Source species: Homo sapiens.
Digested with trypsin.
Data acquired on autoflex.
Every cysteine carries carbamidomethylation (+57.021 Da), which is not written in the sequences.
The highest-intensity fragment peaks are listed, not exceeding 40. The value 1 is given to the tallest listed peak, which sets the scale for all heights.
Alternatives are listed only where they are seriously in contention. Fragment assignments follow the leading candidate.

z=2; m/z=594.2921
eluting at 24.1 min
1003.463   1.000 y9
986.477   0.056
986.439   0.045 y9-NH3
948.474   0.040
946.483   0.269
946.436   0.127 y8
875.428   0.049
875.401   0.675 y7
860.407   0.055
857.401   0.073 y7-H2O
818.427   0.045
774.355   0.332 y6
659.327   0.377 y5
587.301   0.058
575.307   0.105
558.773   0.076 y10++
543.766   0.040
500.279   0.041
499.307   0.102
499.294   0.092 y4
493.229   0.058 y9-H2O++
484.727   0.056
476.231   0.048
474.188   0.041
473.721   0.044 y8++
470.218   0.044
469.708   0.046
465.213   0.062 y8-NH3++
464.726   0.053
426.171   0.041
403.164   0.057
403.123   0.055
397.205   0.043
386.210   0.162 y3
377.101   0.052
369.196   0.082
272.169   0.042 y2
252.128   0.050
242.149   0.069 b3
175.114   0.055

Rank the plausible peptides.
1) ALGATDCLNPR | confident, 99%

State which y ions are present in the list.
y2, y3, y4, y5, y6, y7, y8, y9 and y10.

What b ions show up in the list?
b3.